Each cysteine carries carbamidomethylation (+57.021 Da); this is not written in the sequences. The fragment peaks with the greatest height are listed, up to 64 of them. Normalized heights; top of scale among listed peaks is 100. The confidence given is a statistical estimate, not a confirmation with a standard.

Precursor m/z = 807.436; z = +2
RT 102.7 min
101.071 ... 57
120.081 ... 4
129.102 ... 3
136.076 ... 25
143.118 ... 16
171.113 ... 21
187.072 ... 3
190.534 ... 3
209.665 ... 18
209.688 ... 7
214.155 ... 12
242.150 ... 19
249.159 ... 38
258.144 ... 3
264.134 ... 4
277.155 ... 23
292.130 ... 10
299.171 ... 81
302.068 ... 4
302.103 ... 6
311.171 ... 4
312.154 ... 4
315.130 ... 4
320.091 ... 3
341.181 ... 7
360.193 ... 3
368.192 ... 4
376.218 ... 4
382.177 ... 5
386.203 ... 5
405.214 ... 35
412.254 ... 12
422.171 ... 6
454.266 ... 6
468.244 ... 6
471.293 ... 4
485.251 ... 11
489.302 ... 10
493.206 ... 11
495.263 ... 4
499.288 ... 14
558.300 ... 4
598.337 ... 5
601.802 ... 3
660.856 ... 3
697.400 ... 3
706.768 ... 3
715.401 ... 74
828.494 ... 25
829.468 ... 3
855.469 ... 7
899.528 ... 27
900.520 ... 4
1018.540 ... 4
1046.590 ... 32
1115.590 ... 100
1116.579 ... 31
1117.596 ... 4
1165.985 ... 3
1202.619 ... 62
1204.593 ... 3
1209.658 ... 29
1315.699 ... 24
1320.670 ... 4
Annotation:
y3	485.251
y4	598.337
y5	697.400
y7	855.469
y8	1018.540
y9	1115.590
y9²⁺	558.300
y10	1202.619
y10²⁺	601.802
y11	1315.699
b2	171.113
b3	299.171
b4	412.254
b5	499.288
a2	143.118
a5	471.293
internal LQ-CO	214.155
internal LQ	242.150
internal GTV	258.144
imm. Q	101.071
imm. F	120.081
imm. Y	136.076
First choice: GLQISPYGTVLFYR (prob. 99%)
PTMs: none
Share of listed intensity explained: 50%
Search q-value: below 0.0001

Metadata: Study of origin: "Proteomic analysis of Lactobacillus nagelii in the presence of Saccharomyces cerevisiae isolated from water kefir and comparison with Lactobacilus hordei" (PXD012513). The sample: organism: Liquorilactobacillus hordei; strain: TMW 1.1822; material: whole culture cells; treatment: none (single culture); time: 10 hour; medium: water kefir medium. Cleaved with trypsin. Spectra were recorded on Q Exactive HF using HCD fragmentation.